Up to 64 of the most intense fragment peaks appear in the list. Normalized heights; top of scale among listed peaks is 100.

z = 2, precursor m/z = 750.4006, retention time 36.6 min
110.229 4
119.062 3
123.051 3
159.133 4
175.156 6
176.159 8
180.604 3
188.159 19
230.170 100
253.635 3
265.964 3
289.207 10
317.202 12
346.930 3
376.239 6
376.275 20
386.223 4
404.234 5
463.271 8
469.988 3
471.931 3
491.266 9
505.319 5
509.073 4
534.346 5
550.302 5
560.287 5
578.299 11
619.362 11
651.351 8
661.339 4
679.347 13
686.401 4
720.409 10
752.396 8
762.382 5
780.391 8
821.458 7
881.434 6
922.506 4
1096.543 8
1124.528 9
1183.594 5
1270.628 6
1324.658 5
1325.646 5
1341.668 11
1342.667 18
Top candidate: (tmt)-SSSSTTTNEK(tmt)
Chance of being right: 0.99
Other contenders: none found
Modified residues: a TMT 6/10/11-plex tag on the N-terminus and a TMT 6/10/11-plex tag on K10
Chemical formula: C55[13C]8H108N14[15N]2O25
Calculated mass: 1498.7881 Da
Intensity explained: 69%
Cleavages seen: 9 of 9
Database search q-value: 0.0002
Protein match: AT-rich interactive domain-containing protein 1A (ARID1A, O14497)
Protein positions: 998-1007
Protein's organism: Homo sapiens
Peaks accounted for:
| m/z | ion |
|---|---|
| 230.170 | intact tag |
| 289.207 | a1 |
| 317.202 | b1 |
| 376.239 | a2 |
| 376.275 | y1 |
| 386.223 | b2-H2O |
| 404.234 | b2 |
| 463.271 | a3 |
| 491.266 | b3 |
| 505.319 | y2 |
| 550.302 | a4 |
| 560.287 | b4-H2O |
| 578.299 | b4 |
| 619.362 | y3 |
| 651.351 | a5 |
| 661.339 | b5-H2O |
| 679.347 | b5 |
| 720.409 | y4 |
| 752.396 | a6 |
| 762.382 | b6-H2O |
| 780.391 | b6 |
| 821.458 | y5 |
| 881.434 | b7 |
| 922.506 | y6 |
| 1124.528 | b9 |
| 1183.594 | y9 |

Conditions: Organism(s): Homo sapiens. Recorded for this sample: strain: KKU-213; material: biliary tract cancer cells; extract: whole proteome. Digested with trypsin. Mass spectrometer used: Q Exactive.